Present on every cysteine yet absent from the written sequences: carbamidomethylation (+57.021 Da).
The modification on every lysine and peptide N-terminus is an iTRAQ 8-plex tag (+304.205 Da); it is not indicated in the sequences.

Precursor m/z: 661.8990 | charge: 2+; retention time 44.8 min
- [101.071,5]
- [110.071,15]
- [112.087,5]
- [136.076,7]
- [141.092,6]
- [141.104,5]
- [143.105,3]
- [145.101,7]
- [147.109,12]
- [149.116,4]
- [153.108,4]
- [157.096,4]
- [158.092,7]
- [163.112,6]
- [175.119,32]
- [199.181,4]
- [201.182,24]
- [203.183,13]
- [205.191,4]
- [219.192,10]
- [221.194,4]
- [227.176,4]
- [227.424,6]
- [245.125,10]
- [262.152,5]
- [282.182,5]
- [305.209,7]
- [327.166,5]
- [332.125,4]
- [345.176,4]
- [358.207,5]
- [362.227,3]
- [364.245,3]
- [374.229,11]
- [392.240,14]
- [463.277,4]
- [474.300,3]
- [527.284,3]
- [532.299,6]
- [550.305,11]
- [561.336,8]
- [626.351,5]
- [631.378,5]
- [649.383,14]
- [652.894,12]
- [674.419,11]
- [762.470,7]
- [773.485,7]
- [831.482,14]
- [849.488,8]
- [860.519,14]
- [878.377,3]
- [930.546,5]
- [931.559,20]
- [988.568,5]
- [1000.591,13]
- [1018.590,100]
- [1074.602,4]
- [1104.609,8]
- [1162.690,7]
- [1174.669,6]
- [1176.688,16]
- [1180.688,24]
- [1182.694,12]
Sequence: SASVLSVISR
Reliability: near certain, 99%
Backbone bonds with an ion: 8 of 9 | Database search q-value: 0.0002 | Precursor neutral mass: 1321.783 Da | Residues the ladder does not order: V7-I8
Marked peaks:
- [101.071,5] <?>
- [110.071,15] <?>
- [112.087,5] <R-NH3 immonium>
- [136.076,7] <?>
- [141.092,6] <?>
- [141.104,5] <?>
- [143.105,3] <?>
- [145.101,7] <?>
- [147.109,12] <?>
- [149.116,4] <?>
- [153.108,4] <?>
- [157.096,4] <?>
- [158.092,7] <y1-NH3>
- [163.112,6] <?>
- [175.119,32] <y1>
- [199.181,4] <?>
- [201.182,24] <?>
- [203.183,13] <?>
- [205.191,4] <?>
- [219.192,10] <?>
- [221.194,4] <?>
- [227.176,4] <?>
- [227.424,6] <?>
- [245.125,10] <y2-NH3>
- [262.152,5] <y2>
- [282.182,5] <?>
- [305.209,7] <?>
- [327.166,5] <?>
- [332.125,4] <?>
- [345.176,4] <?>
- [358.207,5] <y3-NH3>
- [362.227,3] <?>
- [364.245,3] <a1>
- [374.229,11] <?>
- [392.240,14] <b1>
- [463.277,4] <b2>
- [474.300,3] <y4>
- [527.284,3] <?>
- [532.299,6] <b3-H2O>
- [550.305,11] <b3>
- [561.336,8] <y5>
- [626.351,5] <?>
- [631.378,5] <b4-H2O>
- [649.383,14] <b4>
- [652.894,12] <parent-H2O(2+)>
- [674.419,11] <y6>
- [762.470,7] <b5>
- [773.485,7] <y7>
- [831.482,14] <b6-H2O>
- [849.488,8] <b6>
- [860.519,14] <y8>
- [878.377,3] <?>
- [930.546,5] <b7-H2O>
- [931.559,20] <y9>
- [988.568,5] <?>
- [1000.591,13] <?>
- [1018.590,100] <?>
- [1074.602,4] <?>
- [1104.609,8] <?>
- [1162.690,7] <?>
- [1174.669,6] <?>
- [1176.688,16] <?>
- [1180.688,24] <?>
- [1182.694,12] <?>

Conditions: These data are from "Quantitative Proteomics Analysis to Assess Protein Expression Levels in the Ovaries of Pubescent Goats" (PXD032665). Sample from Capra hircus. Proteins were proteolysed with trypsin. Data acquired on Q Exactive HF.